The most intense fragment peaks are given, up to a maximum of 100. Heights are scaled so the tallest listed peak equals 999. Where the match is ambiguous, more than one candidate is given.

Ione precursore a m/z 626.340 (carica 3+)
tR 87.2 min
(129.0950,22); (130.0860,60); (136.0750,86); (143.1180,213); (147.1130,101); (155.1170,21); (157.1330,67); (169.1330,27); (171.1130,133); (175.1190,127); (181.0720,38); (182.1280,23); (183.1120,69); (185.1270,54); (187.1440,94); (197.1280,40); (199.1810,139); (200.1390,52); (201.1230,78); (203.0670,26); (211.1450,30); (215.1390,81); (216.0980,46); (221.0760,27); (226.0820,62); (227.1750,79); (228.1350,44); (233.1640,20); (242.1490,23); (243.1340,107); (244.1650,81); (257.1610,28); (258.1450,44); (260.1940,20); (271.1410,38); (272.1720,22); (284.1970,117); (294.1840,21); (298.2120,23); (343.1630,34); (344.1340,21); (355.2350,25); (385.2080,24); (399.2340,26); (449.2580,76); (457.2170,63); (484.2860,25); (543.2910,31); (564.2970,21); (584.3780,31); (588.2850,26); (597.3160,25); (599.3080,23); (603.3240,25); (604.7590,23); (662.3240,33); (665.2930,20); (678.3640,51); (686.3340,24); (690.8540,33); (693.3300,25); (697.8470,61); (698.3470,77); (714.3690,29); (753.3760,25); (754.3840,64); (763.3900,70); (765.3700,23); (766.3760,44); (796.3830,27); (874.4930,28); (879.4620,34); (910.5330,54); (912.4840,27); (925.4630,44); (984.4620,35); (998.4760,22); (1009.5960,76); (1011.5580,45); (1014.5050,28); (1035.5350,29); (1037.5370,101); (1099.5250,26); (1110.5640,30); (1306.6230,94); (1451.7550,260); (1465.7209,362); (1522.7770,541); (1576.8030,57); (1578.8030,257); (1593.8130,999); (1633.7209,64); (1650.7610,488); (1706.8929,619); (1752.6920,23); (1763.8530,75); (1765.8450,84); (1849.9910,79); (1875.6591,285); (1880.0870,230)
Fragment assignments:
147.1130: y1 +K
597.3160: y4 +MYR
1110.5640: y9
690.8540: y11^2 +NR
1451.7550: y12 +A
1522.7770: y13 +A
1593.8130: y14 +A
1706.8929: y15 +L
171.1130: b2 +GI
284.1970: b3 +L
355.2350: b4 +A
1009.5960: b10
130.0860: y1-17
449.2580: y3-17
753.3760: y13-17^2
1576.8030: y14-17
697.8470: b14-17^2
143.1180: a2
157.1330: internal LA-28
185.1270: internal LA
199.1810: internal IL-28
215.1390: internal LE-28
227.1750: internal IL
243.1340: internal LE
298.2120: internal ILA
385.2080: internal LEAA
399.2340: internal RLE
136.0750: imm. Y
698.3470: b14-17^2 M+1
Putative peptide: GILAAANRLEAAEMYRK [firm, 99%]
Mods: none; Calculated mass: 1875.9989 Da; Share of listed intensity explained: 49%; Backbone bonds with an ion: 9 of 16; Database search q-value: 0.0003; Neutral mass: 1875.998 Da

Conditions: The biological source of the sample is Rattus norvegicus. The protease here was trypsin. Data acquired on Q Exactive.